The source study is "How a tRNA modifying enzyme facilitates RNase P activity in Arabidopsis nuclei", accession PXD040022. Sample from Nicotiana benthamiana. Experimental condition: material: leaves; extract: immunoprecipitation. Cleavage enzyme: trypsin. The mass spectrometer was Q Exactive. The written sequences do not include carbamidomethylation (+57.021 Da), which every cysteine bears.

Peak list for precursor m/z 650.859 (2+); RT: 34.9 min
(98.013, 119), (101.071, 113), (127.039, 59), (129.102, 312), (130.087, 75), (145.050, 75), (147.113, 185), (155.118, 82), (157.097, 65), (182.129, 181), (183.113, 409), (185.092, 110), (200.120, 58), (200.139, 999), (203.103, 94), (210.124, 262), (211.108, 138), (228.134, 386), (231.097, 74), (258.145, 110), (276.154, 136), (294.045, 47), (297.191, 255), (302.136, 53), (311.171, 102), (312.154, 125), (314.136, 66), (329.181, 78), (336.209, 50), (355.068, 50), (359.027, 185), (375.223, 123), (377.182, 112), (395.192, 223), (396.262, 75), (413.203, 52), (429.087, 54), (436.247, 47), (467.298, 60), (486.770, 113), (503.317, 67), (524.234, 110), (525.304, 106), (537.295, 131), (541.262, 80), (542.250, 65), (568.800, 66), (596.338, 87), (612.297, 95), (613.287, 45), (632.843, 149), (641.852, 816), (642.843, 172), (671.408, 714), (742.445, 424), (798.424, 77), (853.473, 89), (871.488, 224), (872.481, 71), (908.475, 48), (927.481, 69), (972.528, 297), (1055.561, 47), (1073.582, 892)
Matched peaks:
m/z 101.07: a1
m/z 129.10: y1-H2O
m/z 130.09: y1-NH3
m/z 147.11: y1
m/z 185.09: int. TT-H2O
m/z 200.14: a2
m/z 203.10: int. TT
m/z 210.12: b2-H2O
m/z 211.11: b2-NH3
m/z 228.13: b2
m/z 231.10: int. TE
m/z 258.15: y2-H2O
m/z 276.15: y2
m/z 297.19: int. PAK
m/z 302.14: int. TEA
m/z 311.17: b3-H2O
m/z 312.15: b3-NH3
m/z 329.18: b3
m/z 336.21: y6^2+
m/z 375.22: y3
m/z 396.26: int. PAKV
m/z 413.20: b4-NH3
m/z 436.25: y8^2+
m/z 486.77: y9^2+
m/z 503.32: y4
m/z 525.30: int. PAKVE
m/z 537.30: y10^2+
m/z 541.26: b5-H2O
m/z 542.25: b5-NH3
m/z 568.80: b11-H2O^2+
m/z 612.30: b6-H2O
m/z 613.29: b6-NH3
m/z 641.85: precursor-H2O^2+
m/z 671.41: y6
m/z 742.45: y7
m/z 853.47: y8-H2O
m/z 871.49: y8
m/z 908.48: b9-H2O
m/z 972.53: y9
m/z 1073.58: y10
Candidate sequences:
  QVTTEAPAKVEK, 99%
Mods: none
Elemental formula: C56H97N15O20
Calculated mass: 1299.7034 Da
Backbone bonds with an ion: 9 of 11
Residues whose order the peaks leave open: Q1-V2, P7-A8